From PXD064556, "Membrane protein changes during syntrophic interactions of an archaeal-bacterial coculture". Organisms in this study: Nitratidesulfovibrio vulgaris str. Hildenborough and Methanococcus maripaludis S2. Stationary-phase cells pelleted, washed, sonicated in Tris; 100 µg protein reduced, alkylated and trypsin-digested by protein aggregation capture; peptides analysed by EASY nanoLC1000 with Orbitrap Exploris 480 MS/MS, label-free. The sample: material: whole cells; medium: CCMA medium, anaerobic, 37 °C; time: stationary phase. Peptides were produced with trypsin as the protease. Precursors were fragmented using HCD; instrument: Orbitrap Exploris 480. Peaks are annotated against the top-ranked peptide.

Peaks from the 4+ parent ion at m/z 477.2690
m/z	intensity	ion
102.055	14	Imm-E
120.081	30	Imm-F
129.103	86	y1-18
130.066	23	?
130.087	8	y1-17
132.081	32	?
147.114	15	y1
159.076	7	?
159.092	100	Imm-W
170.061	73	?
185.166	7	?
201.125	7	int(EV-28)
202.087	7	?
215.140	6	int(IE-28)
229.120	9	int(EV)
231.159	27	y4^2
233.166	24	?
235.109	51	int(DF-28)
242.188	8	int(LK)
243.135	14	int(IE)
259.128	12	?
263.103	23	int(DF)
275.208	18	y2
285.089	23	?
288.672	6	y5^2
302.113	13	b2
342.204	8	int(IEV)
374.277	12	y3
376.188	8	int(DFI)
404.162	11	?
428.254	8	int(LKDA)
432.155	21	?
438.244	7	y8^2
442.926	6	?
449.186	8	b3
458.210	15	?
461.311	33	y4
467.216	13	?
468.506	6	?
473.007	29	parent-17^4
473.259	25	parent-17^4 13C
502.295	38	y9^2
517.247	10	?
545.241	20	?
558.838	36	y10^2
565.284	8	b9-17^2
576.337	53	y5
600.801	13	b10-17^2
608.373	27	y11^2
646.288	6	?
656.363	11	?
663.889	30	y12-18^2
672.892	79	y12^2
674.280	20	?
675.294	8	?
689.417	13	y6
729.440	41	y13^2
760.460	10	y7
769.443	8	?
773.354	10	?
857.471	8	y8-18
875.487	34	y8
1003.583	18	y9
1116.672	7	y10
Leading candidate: WDFIEVLKDALDSVKK
ID confidence: 99%
Mods: none
Theoretical neutral mass: 1905.0248 Da
Precursor mass error: +11.6 ppm
Backbone bonds with an ion: 14 of 15
Species: Methanococcus maripaludis